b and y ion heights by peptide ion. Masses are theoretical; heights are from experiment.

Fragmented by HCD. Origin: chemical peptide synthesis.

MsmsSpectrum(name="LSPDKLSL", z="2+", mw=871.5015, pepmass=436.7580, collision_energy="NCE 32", Mz=np.array([132.1019,201.1234,219.1339,271.1526,327.6947,336.7000,380.2160,460.3130,541.2980,575.3399,654.3821,672.3926,741.4141,759.4247]), rel_int=np.array([29,34,9,3,5,100,4,10,26,27,5,40,7,10]), ann=["y1","b2","y2","b5^2","b6^2","y6^2","y7^2","y4","b5","y5","b6","y6","b7","y7"])

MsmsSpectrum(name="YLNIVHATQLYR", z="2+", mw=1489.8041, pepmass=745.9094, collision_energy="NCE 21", Mz=np.array([175.1190,277.1547,338.1823,391.1976,444.7379,451.2664,494.2722,504.2816,550.8142,579.3250,603.3501,607.8356,664.3777,680.3726,740.4090,751.4097,811.4461,888.4686,912.4938,987.5370,1040.5524,1100.6211,1153.6365,1214.6641,1316.6997]), rel_int=np.array([10,8,8,45,5,5,5,35,6,7,27,66,11,20,28,39,13,100,3,56,3,8,5,8,7]), ann=["y1","b2","y2","b3","y7^2","y3","y8^2","b4","y9^2","y4","b5","y10^2","y11^2","y5","b6","y6","b7","y7","b8","y8","b9","y9","b10","y10","b11"])

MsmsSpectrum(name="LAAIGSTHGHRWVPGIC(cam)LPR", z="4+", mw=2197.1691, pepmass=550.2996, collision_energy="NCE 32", Mz=np.array([175.1190,185.1284,256.1656,272.1717,385.2558,406.7260,528.9492,545.2864,591.6424,610.6495,627.3504,644.3389,648.3442,658.3705,672.0233,693.8731,695.7023,695.8799,715.3920,724.3906,770.9102,792.9200,812.4447,827.4523,843.4439,886.9599,907.4676,915.4706,945.4901,972.0127,1097.5924]), rel_int=np.array([11,69,18,10,7,32,10,18,7,61,6,11,55,6,87,27,37,7,9,56,6,19,83,5,18,18,8,100,4,6,4]), ann=["y1","b2","b3","y2","y3","y7^2","y13^3","y4","y15^3","y16^3","y10^2","b12^2","y17^3","y5","y18^3","b13^2","y19^3","y11^2","y6","y12^2","b15^2","y13^2","y7","b16^2","y14^2","y15^2","b17^2","y16^2","b10","y17^2","y9"])

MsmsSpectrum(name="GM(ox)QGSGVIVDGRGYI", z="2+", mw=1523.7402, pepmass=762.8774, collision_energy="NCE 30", Mz=np.array([205.0641,295.1652,333.1227,390.1442,477.1762,508.2878,565.3093,633.2661,660.8489,680.3362,734.3666,746.3502,779.4046,845.4186,892.4887,991.5571,1048.5786,1135.6106,1192.6321,1320.6907]), rel_int=np.array([23,3,19,11,7,3,50,15,11,61,4,8,77,4,100,19,44,28,51,21]), ann=["b2","y2","b3","b4","b5","y4","y5","b7","y13^2","y6","y14^2","b8","y7","b9","y8","y9","y10","y11","y12","y13"])

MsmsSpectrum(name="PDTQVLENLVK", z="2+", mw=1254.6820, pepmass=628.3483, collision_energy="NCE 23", Mz=np.array([147.1128,213.0870,246.1812,314.1347,359.2653,442.1932,473.3082,522.3084,541.2617,579.8219,602.3508,654.3457,715.4349,783.3883,814.5033,897.4312,942.5618,1010.5153,1043.6095,1109.5837,1158.6365]), rel_int=np.array([30,50,17,28,5,36,20,12,59,1,38,20,100,13,64,9,27,19,60,16,25]), ann=["y1","b2","y2","b3","y3","b4","y4","y9^2","b5","y10^2","y5","b6","y6","b7","y7","b8","y8","b9","y9","b10","y10"])

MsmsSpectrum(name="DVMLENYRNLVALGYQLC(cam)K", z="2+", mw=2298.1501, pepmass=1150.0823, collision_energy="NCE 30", Mz=np.array([147.1128,215.1026,307.1435,346.1431,420.2275,459.2272,548.2861,568.2637,588.2698,624.8057,674.3399,709.8585,711.3494,768.3709,794.9113,856.4510,881.4550,920.9724,952.4921,977.5144,997.0142,1021.4772,1043.0347,1051.5604,1092.5688,1135.5200,1164.6445,1248.6041,1347.6726,1418.7097,1531.7937,1588.8152,1751.8785,1879.9371]), rel_int=np.array([11,19,100,27,52,8,20,6,3,11,13,13,15,59,8,10,30,2,45,3,3,9,7,9,10,11,2,17,44,36,28,13,9,3]), ann=["y1","b2","y2","b3","y3","b4","y4","b9^2","b5","b10^2","b11^2","b12^2","y5","y6","b14^2","y14^2","y7","y15^2","y8","y16^2","b17^2","b8","y17^2","y9","y18^2","b9","y10","b10","b11","b12","b13","b14","b15","b16"])

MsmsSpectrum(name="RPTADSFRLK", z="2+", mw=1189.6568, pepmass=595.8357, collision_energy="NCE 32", Mz=np.array([147.1128,254.1611,260.1969,355.2088,426.2459,466.2408,517.7851,522.7829,541.2729,628.3049,650.3984,765.4254,775.3734,836.4625,937.5101,1034.5629]), rel_int=np.array([21,9,12,3,6,65,20,30,100,11,78,5,11,7,7,49]), ann=["y1","b2","y2","b3","b4","b8^2","y9^2","b9^2","b5","b6","y5","y6","b7","y7","y8","y9"])

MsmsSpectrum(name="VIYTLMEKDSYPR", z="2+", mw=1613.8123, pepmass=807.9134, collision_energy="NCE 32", Mz=np.array([175.1190,213.1598,272.1717,376.2231,435.2350,477.2708,513.2397,522.2671,569.7817,590.3548,620.3055,637.2940,701.8372,758.3792,765.3890,894.4316,1025.4720,1093.5598,1138.5562,1239.6038,1402.6671]), rel_int=np.array([9,52,16,14,5,20,11,59,21,4,32,27,89,18,39,59,100,9,50,50,50]), ann=["y1","b2","y2","b3","y3","b4","y8^2","y4","y9^2","b5","y10^2","y5","y11^2","y12^2","y6","y7","y8","b9","y9","y10","y11"])

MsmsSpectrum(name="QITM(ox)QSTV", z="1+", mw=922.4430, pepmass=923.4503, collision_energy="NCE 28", Mz=np.array([242.1499,343.1976,434.2245,490.2330,581.2599,618.2916,682.3076,705.3236,806.3713]), rel_int=np.array([27,34,43,100,36,66,66,34,30]), ann=["b2","b3","y4","b4","y5","b5","y6","b6","b7"])

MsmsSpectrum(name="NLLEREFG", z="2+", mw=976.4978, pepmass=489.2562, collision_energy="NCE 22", Mz=np.array([223.1077,228.1343,341.2183,375.6927,378.2060,432.2347,451.7402,470.2609,508.2514,626.3621,637.2940,750.3781,755.4046,863.4622]), rel_int=np.array([4,37,12,4,2,5,2,1,6,1,37,100,9,2]), ann=["y2","b2","b3","y6^2","b6^2","y7^2","b7^2","b4","y4","b5","y5","y6","b6","y7"])

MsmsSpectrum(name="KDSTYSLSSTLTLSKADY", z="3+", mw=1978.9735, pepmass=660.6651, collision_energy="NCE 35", Mz=np.array([182.0812,244.1292,297.1081,331.1612,341.6558,368.1452,398.1978,399.2056,432.2089,441.7138,496.2402,583.2722,595.2722,642.8195,682.3043,696.3563,795.3883,797.4039,882.4203,910.4880,969.4524,1011.5357,1070.5000,1183.5841]), rel_int=np.array([88,20,19,8,8,3,5,3,5,17,53,100,24,7,56,47,44,71,24,17,8,8,22,5]), ann=["y1","b2","y2","b3","b6^2","y3","b7^2","y7^2","b4","b8^2","y4","y5","b5","b12^2","b6","y6","b7","y7","b8","y8","b9","y9","b10","b11"])

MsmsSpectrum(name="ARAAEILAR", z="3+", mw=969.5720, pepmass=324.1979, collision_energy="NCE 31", Mz=np.array([175.1190,180.1237,228.1455,246.1561,299.1826,359.2401,370.2197,472.3242,499.2623,601.3668,612.3464]), rel_int=np.array([63,4,10,63,12,89,37,16,100,1,13]), ann=["y1","y3^2","b2","y2","b3","y3","b4","y4","b5","y5","b6"])

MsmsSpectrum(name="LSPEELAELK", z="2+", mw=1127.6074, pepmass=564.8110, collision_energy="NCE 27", Mz=np.array([147.1128,201.1234,260.1969,460.2766,464.7529,508.2690,573.3607,702.4033,831.4458,928.4986,1015.5306]), rel_int=np.array([1,7,4,2,100,5,2,6,4,18,3]), ann=["y1","b2","y2","y4","y8^2","y9^2","y5","y6","y7","y8","y9"])

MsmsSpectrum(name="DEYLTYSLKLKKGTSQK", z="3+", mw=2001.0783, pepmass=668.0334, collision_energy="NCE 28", Mz=np.array([147.1128,245.0768,324.6874,362.2034,388.7349,408.1401,445.2769,509.3244,520.2725,521.2242,565.8664,609.3824,622.2719,648.3675,690.9141,741.4379,776.4625,797.9800,820.9484,879.5117,889.5466,928.4937,1017.6415,1217.7576]), rel_int=np.array([7,60,2,2,2,37,2,2,7,6,2,13,3,7,30,100,5,79,6,74,5,2,4,2]), ann=["y1","b2","y6^2","y3","y7^2","b3","y8^2","y9^2","y5","b4","y10^2","y11^2","b5","y6","y12^2","y13^2","y7","y14^2","b14^2","y15^2","y8","b16^2","y9","y11"])